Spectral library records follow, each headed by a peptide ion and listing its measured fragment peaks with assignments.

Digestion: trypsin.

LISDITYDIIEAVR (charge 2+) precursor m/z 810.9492
110.071  9 | 116.068  2 | 120.080  44 | 129.097  16 | 130.076  7 | 133.061  2 | 136.075  23 imm. Y | 141.102  2 | 145.097  2 | 147.113  9 |
157.134  2 | 159.087  10 | 169.115  7 | 171.111  2 | 173.114  13 | 175.119  15 y1 | 183.132  6 | 185.137  9 | 187.110  11 | 191.118  5 |
197.127  6 | 199.174  69 | 201.120  10 | 203.066  4 | 203.096  5 | 207.112  3 | 211.143  2 | 213.111  11 | 215.138  8 | 217.101  6 |
219.112  5 | 227.175  33 b2 | 229.115  9 | 233.152  6 | 235.107  3 | 243.136  2 | 245.095  7 | 253.167  2 | 254.151  3 | 261.143  5 |
265.119  4 | 268.165  4 | 272.167  2 | 285.158  2 | 285.228  3 | 288.138  6 | 298.140  5 ISD-18 internal | 300.157  3 EAV internal | 303.171  3 | 312.153  2 |
316.150  14 ISD internal | 328.184  3 | 339.205  3 | 345.223  5 y3 | 369.223  5 | 381.184  2 | 399.193  6 | 401.238  3 a4 | 411.224  6 b4-18 | 417.199  4 SDIT internal |
429.236  27 b4 | 474.269  6 y4 | 512.271  5 | 530.274  4 | 583.291  6 | 587.350  10 y5 | 601.300  10 | 611.280  13 | 619.302  5 | 627.406  7 |
629.285  16 | 639.283  8 | 647.299  19 | 655.325  7 | 657.287  31 | 675.297  45 | 691.327  8 | 693.301  15 | 700.437  20 y6 | 703.295  82 |
721.301  28 | 747.361  7 | 792.378  9 | 815.463  33 y7 | 846.438  5 | 978.522  44 y8 | 1079.573  100 y9 | 1192.655  24 y10 | 1290.643  11 y11-17 | 1307.684  19 y11 |
1394.716  93 y12
Conf.: high

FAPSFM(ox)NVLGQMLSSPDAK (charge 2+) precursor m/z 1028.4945
110.071  15 | 120.081  40 imm. F | 129.100  45 | 138.055  8 | 147.112  21 y1 | 156.091  9 | 159.087  11 | 169.113  13 | 174.157  18 | 175.112  11 |
183.149  8 | 186.123  23 | 191.118  9 a2 | 197.129  7 | 199.154  9 | 201.123  14 y2-17 | 212.102  9 | 214.115  29 | 218.149  23 y2 | 219.132  10 |
227.154  10 | 244.117  8 | 261.154  9 | 271.144  20 | 314.149  10 PSF-18 internal | 329.145  21 | 332.160  8 PSF internal | 358.210  43 | 387.184  7 | 405.188  19 |
410.200  11 | 417.191  7 | 423.201  26 | 428.218  16 | 430.231  45 y4 | 433.188  13 | 451.194  20 | 459.222  10 | 479.193  27 PSFM(ox) internal | 497.197  22 |
517.265  26 y5 | 523.286  8 | 529.252  11 | 540.311  10 | 593.238  13 PSFM(ox)N internal | 604.295  38 y6 | 625.299  10 | 628.308  13 | 631.305  23 | 643.303  9 |
664.307  14 | 675.284  13 | 685.308  9 | 692.308  21 PSFM(ox)NV internal | 717.382  21 y7 | 726.357  9 | 744.385  23 | 754.351  8 | 760.367  7 | 771.373  13 |
786.433  11 | 798.400  10 | 813.401  11 | 816.403  13 | 826.390  17 | 831.421  60 | 844.409  20 | 848.418  24 y8 | 853.400  8 | 855.401  11 |
862.414  28 y16-17^2+ | 872.399  21 | 880.421  19 | 882.408  14 | 890.410  35 | 893.421  11 | 899.426  18 | 908.423  28 | 926.466  17 | 936.415  36 |
944.512  40 | 953.443  21 | 957.500  14 | 964.447  16 | 970.459  14 | 970.469  11 | 1010.493  15 | 1020.501  12 | 1033.495  91 y10 | 1057.593  22 |
1146.584  100 y11 | 1191.579  11 | 1245.663  25 y12 | 1359.694  27 y13 | 1400.724  19 | 1506.761  22 | 1570.834  10 | 1773.885  34 y17-64 | 1819.837  19 y17-18 | 1837.875  87 y17
Conf.: high